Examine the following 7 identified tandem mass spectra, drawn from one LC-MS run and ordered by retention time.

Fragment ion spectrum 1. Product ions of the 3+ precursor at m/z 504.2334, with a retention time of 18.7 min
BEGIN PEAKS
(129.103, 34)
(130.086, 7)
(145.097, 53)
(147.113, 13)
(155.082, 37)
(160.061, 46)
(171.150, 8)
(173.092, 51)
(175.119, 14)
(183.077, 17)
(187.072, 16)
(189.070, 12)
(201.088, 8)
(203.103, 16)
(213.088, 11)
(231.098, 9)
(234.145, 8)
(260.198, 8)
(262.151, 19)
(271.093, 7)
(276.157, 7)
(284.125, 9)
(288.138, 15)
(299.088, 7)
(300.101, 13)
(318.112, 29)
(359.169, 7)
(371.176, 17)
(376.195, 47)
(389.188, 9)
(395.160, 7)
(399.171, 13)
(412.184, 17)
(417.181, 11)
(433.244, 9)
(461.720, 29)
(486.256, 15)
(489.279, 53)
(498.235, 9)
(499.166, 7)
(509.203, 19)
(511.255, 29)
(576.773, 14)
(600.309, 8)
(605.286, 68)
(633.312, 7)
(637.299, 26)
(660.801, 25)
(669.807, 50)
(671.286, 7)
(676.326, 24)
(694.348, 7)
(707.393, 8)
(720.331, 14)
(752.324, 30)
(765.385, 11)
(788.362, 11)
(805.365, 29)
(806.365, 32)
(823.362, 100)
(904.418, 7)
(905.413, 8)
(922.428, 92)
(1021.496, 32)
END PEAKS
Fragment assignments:
- 147.11: y1 +K
- 234.15: y2 +S
- 395.16: y3 +C[+58.0055]
- 509.20: y4 +N
- 637.30: y5 +K
- 752.32: y6 +D
- 823.36: y7 +A
- 412.18: y7^2+
- 922.43: y8 +V
- 461.72: y8^2+
- 1021.50: y9 +V
- 511.26: y9^2+
- 576.77: y10^2+ +M
- 605.29: y11^2+ +G
- 669.81: y12^2+ +E
- 720.33: y13^2+ +T
- 173.09: b2 +AT
- 129.10: y1-18
- 130.09: y1-17
- 904.42: y8-18
- 905.41: y8-17
- 660.80: y12-18^2+
- 155.08: b2-18
- 284.13: b3-18
- 145.10: a2
- 498.24: precursor-18^3+
- 187.07: internal-EG
- 189.07: internal-GM
- 203.10: internal-TE-28
- 213.09: internal-TE-18
- 231.10: internal-TE
- 288.14: internal-GMV
- 300.10: internal-EGM-18
- 318.11: internal-EGM
- 417.18: internal-EGMV
Ranking:
1. ATEGMVVADKNC[+58.0055]SK [fairly high, 90%]
Organism: Mus musculus

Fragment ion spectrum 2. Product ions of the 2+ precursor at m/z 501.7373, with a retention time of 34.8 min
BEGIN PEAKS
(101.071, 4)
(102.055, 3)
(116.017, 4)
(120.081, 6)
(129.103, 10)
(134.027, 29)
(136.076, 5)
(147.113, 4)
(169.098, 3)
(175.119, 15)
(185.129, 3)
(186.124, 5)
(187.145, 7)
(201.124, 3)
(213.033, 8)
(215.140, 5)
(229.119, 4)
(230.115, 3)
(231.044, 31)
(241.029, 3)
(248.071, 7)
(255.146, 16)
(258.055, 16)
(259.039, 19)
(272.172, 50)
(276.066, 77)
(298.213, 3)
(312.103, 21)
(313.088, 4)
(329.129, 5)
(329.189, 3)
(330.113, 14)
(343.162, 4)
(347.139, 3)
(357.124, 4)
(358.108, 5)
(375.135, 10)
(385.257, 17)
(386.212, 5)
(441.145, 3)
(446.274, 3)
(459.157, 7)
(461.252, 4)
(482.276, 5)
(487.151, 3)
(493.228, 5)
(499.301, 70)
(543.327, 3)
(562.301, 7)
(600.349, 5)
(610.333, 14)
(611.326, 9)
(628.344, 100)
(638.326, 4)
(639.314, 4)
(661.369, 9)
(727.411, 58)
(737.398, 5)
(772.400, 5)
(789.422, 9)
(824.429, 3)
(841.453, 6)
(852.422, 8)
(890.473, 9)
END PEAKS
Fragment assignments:
- 175.12: y1 +R
- 272.17: y2 +P
- 385.26: y3 +L
- 499.30: y4 +N
- 628.34: y5 +E
- 727.41: y6 +V
- 841.45: y7 +N
- 276.07: b2 +C[+58.0055]N
- 375.14: b3 +V
- 255.15: y2-17
- 482.28: y4-17
- 610.33: y5-18
- 824.43: y7-17
- 258.06: b2-18
- 259.04: b2-17
- 357.12: b3-18
- 358.11: b3-17
- 487.15: b4-17
- 134.03: a1
- 248.07: a2
- 347.14: a3
- 493.23: precursor-17^2+
- 201.12: internal-VE-28
- 229.12: internal-VE
- 343.16: internal-NVE
- 102.06: Imm-E
- 611.33: y5-18 13C
Ranking:
1. C[+58.0055]NVENLPR [fairly high, 90%]
Organism: Mus musculus

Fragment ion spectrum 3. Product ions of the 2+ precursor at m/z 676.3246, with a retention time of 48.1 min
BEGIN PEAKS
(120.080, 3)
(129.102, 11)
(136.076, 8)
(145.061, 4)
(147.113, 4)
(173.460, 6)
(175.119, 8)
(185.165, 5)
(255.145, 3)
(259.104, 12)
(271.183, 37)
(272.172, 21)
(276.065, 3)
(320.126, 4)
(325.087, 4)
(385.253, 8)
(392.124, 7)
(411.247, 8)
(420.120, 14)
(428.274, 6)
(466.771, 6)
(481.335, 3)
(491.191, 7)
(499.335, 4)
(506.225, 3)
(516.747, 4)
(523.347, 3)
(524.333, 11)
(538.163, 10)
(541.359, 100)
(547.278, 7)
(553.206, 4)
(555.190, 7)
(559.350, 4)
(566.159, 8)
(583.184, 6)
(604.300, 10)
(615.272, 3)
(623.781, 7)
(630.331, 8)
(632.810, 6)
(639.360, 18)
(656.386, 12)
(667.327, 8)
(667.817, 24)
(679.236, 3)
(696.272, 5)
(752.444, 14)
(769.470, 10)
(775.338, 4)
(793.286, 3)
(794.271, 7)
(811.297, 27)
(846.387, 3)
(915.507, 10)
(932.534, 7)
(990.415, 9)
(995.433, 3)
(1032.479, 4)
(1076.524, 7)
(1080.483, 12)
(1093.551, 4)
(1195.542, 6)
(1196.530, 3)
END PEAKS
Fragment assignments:
- 175.12: y1 +R
- 272.17: y2 +P
- 428.27: y3 +R
- 541.36: y4 +I
- 656.39: y5 +D
- 769.47: y6 +L
- 932.53: y7 +Y
- 466.77: y7^2+
- 1093.55: y8 +C[+58.0055]
- 547.28: y8^2+
- 604.30: y9^2+ +N
- 632.81: y10^2+ +G
- 145.06: b2 +SG
- 259.10: b3 +N
- 420.12: b4 +C[+58.0055]
- 583.18: b5 +Y
- 696.27: b6 +L
- 811.30: b7 +D
- 1080.48: b9 +IR
- 255.15: y2-17
- 411.25: y3-17
- 523.35: y4-18
- 524.33: y4-17
- 639.36: y5-17
- 752.44: y6-17
- 915.51: y7-17
- 1076.52: y8-17
- 566.16: b5-17
- 679.24: b6-17
- 793.29: b7-18
- 794.27: b7-17
- 392.12: a4
- 555.19: a5
- 667.33: precursor-18^2+
- 667.82: precursor-17^2+
- 276.07: internal-NC[+58.0055]
- 325.09: internal-C[+58.0055]Y
- 553.21: internal-C[+58.0055]YLD
- 136.08: Imm-Y
Ranking:
1. SGNC[+58.0055]YLDIRPR [fairly high, 90%]
Organism: Mus musculus

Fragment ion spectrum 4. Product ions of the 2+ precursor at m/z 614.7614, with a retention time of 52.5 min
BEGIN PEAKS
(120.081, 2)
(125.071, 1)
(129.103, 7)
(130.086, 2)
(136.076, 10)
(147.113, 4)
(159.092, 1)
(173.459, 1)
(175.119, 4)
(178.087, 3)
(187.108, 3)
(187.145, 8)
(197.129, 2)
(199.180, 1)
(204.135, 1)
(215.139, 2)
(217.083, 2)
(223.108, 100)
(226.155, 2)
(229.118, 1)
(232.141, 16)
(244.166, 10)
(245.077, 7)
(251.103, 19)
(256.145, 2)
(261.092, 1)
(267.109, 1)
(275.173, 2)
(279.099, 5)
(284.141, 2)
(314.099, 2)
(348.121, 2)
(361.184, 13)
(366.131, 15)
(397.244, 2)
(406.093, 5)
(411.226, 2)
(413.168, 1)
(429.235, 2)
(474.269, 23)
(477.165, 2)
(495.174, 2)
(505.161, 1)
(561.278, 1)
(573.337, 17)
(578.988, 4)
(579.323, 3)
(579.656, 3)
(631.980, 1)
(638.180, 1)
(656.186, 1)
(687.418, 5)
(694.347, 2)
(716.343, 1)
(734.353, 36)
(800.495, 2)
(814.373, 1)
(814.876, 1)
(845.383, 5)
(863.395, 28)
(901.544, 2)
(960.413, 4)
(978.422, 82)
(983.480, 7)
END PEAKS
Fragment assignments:
- 175.12: y1 +R
- 232.14: y2 +G
- 361.18: y3 +E
- 474.27: y4 +L
- 573.34: y5 +V
- 734.35: y6 +C[+58.0055]
- 863.40: y7 +E
- 978.42: y8 +D
- 251.10: b2 +SY
- 366.13: b3 +D
- 495.17: b4 +E
- 656.19: b5 +C[+58.0055]
- 716.34: y6-18
- 845.38: y7-18
- 960.41: y8-18
- 348.12: b3-18
- 477.17: b4-18
- 638.18: b5-18
- 223.11: a2
- 217.08: internal-DE-28
- 245.08: internal-DE
- 261.09: internal-C[+58.0055]V
- 279.10: internal-YD
- 406.09: internal-DEC[+58.0055]
- 505.16: internal-DEC[+58.0055]V
- 136.08: Imm-Y
Ranking:
1. SYDEC[+58.0055]VLEGR [fairly high, 90%]
Organism: Mus musculus

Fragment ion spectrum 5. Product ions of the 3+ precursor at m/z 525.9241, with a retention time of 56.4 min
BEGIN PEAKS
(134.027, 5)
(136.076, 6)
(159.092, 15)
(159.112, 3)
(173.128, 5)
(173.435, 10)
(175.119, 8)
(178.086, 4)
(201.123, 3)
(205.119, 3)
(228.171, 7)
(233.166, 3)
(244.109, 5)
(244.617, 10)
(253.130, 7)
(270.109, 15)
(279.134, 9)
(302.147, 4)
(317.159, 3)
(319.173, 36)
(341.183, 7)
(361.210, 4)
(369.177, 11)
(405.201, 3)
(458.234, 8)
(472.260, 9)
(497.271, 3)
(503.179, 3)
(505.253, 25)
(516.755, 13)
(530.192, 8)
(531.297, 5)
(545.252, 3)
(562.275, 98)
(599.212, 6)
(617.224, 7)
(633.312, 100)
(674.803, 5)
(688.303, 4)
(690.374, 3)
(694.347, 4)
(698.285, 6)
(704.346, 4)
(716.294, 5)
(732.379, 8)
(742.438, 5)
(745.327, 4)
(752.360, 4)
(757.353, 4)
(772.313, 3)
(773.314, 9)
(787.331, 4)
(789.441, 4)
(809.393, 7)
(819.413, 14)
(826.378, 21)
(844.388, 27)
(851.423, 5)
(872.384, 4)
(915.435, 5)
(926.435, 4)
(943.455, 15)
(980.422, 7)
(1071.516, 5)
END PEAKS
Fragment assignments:
- 175.12: y1 +R
- 319.17: y3 +GS
- 505.25: y4 +W
- 253.13: y4^2+
- 562.28: y5 +G
- 633.31: y6 +A
- 317.16: y6^2+
- 732.38: y7 +V
- 819.41: y8 +S
- 980.42: y9 +C[+58.0055]
- 674.80: y13^2+
- 228.17: b2 +VK
- 497.27: b5 +PGD
- 757.35: b7 +VC[+58.0055]
- 844.39: b8 +S
- 943.46: b9 +V
- 1071.52: b11 +AG
- 302.15: y3-17
- 244.62: y4-17^2+
- 545.25: y5-17
- 826.38: b8-18
- 926.44: b9-17
- 244.11: internal-GW
- 270.11: internal-PGD
- 369.18: internal-PGDV
- 530.19: internal-PGDVC[+58.0055]
- 617.22: internal-PGDVC[+58.0055]S
- 159.09: Imm-W
Ranking:
1. VKPGDVC[+58.0055]SVAGWGSR [fairly high, 90%]

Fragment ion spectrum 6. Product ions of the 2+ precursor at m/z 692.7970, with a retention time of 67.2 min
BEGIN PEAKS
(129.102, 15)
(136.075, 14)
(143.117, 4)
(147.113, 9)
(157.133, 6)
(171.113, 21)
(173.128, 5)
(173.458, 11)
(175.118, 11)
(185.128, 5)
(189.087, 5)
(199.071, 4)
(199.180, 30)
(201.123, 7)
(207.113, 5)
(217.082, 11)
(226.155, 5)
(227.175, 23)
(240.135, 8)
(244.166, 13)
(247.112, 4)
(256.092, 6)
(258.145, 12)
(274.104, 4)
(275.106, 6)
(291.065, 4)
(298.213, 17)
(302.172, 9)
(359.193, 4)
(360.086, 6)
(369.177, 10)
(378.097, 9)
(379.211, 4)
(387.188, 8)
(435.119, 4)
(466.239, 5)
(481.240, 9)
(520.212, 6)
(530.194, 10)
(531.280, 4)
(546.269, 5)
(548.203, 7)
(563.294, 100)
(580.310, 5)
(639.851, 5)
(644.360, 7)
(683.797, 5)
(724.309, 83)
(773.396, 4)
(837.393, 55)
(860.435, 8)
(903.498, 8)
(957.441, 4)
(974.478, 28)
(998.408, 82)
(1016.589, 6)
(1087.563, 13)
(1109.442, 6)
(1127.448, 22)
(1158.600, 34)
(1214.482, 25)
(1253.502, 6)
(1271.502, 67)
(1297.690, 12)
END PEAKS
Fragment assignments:
- 175.12: y1 +R
- 379.21: y3 +GF
- 466.24: y4 +S
- 563.29: y5 +P
- 724.31: y6 +C[+58.0055]
- 837.39: y7 +L
- 998.41: y8 +C[+58.0055]
- 1127.45: y9 +E
- 1214.48: y10 +S
- 1271.50: y11 +G
- 171.11: b2 +IG
- 258.15: b3 +S
- 387.19: b4 +E
- 548.20: b5 +C[+58.0055]
- 546.27: y5-17
- 1109.44: y9-18
- 1253.50: y11-18
- 240.14: b3-18
- 369.18: b4-18
- 530.19: b5-18
- 143.12: a2
- 359.19: a4
- 520.21: a5
- 683.80: precursor-18^2+
- 189.09: internal-SE-28
- 199.07: internal-SE-18
- 217.08: internal-SE
- 247.11: internal-C[+58.0055]L-28
- 256.09: internal-GSE-18
- 274.10: internal-GSE
- 275.11: internal-C[+58.0055]L
- 291.07: internal-EC[+58.0055]
- 360.09: internal-SEC[+58.0055]-18
- 378.10: internal-SEC[+58.0055]
- 435.12: internal-GSEC[+58.0055]
Ranking:
1. IGSEC[+58.0055]LC[+58.0055]PSGFR [fairly high, 90%]
Organism: Mus musculus

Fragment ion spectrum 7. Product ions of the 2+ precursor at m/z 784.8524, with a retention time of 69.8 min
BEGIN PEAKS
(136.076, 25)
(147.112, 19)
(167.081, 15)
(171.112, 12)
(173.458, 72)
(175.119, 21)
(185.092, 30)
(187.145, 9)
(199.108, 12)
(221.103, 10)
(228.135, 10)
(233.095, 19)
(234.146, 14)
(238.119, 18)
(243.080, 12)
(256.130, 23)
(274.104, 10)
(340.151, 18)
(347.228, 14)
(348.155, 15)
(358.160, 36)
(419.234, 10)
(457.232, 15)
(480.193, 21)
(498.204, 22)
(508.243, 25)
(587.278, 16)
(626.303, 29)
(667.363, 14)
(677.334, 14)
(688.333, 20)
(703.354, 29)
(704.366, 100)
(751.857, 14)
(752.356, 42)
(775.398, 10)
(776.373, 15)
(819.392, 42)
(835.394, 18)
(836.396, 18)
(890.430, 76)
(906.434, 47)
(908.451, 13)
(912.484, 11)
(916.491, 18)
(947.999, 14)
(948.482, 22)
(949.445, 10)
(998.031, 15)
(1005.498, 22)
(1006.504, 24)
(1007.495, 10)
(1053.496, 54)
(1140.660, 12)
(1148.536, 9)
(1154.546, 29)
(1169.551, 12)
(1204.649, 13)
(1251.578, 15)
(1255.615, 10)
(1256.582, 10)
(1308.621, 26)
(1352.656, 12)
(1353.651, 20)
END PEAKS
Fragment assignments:
- 147.11: y1 +K
- 234.15: y2 +S
- 347.23: y3 +L
- 508.24: y4 +C[+58.0055]
- 704.37: y6 +PV
- 819.39: y7 +D
- 890.43: y8 +A
- 1053.50: y9 +Y
- 1154.55: y10 +T
- 1251.58: y11 +P
- 626.30: y11^2+
- 1308.62: y12 +G
- 243.08: b2-18
- 498.20: b5-18
- 233.10: a2
- 238.12: internal-GPT-18
- 256.13: internal-GPT
- 136.08: Imm-Y
Ranking:
1. EMGPTYADPVC[+58.0055]LSK [fairly high, 90%]
Organism: Mus musculus

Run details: Taxon: Mus musculus. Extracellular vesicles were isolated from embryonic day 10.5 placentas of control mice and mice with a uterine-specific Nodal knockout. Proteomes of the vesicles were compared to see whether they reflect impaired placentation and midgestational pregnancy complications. Conditions of this sample: material: placental extracellular vesicles; time: embryonic day 10.5; extract: size exclusion chromatography EVs, gel band. The digestion used trypsin. Acquisition was done on Orbitrap Fusion.